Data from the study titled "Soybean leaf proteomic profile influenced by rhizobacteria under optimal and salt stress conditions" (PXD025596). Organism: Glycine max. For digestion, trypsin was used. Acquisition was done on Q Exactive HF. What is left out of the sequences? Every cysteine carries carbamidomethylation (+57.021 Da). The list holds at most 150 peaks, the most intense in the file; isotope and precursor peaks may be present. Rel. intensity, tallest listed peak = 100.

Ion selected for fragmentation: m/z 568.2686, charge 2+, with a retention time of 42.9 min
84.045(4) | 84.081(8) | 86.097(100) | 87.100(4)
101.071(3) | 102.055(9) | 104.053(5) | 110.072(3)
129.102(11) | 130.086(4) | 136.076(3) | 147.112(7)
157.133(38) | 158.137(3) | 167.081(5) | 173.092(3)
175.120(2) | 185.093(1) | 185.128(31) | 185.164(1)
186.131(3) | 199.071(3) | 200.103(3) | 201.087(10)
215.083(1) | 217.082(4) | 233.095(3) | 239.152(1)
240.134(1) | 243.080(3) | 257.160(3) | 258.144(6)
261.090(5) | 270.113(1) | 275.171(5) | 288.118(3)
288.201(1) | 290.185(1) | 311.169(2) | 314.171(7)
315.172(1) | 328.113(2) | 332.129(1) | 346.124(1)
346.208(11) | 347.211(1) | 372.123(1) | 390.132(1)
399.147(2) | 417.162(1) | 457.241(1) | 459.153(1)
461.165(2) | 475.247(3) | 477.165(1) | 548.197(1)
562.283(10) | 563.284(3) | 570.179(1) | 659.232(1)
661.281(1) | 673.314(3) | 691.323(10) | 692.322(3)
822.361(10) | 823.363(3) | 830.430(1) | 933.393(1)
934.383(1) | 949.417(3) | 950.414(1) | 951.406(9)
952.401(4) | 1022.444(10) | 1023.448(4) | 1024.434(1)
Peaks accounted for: 147.112 y1; 275.171 y2; 346.208 y3; 475.247 y4; 562.283 y5; 691.323 y6; 822.361 y7; 951.406 y8; 1022.444 y9; 185.128 b2; 314.171 b3; 661.281 b6; 129.102 y1-18; 130.086 y1-17; 257.160 y2-18; 258.144 y2-17; 457.241 y4-18; 673.314 y6-18; 933.393 y8-18; 934.383 y8-17; 157.133 a2; 173.092 internal AE-28; 199.071 internal ES-18; 200.103 internal AQ; 201.087 internal AE; 217.082 internal ES; 233.095 internal EM-28; 243.080 internal EM-18; 261.090 internal EM; 288.118 internal SEA; 328.113 internal ESE-18; 332.129 internal AEM; 346.124 internal ESE; 372.123 internal EME-18; 390.132 internal EME; 417.162 internal ESEA; 477.165 internal EMES; 84.045 imm E-18; 84.081 imm K-17; 86.097 imm L/I; 101.071 imm Q; 102.055 imm E; 104.053 imm M; 87.100 imm L/I isotope; 158.137 a2 isotope; 186.131 b2 isotope; 315.172 b3 isotope; 347.211 y3 isotope; 563.284 y5 isotope; 692.322 y6 isotope; 823.363 y7 isotope; 1023.448 y9 isotope
Sequences that fit:
  IAEMESEAQK (99%)
Modified residues: none; Formula: C46H78N12O19S; Precursor error: -0.0 ppm; Explained intensity: 90%; Bond coverage: 9 of 9; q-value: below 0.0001; Precursor neutral mass: 1134.523 Da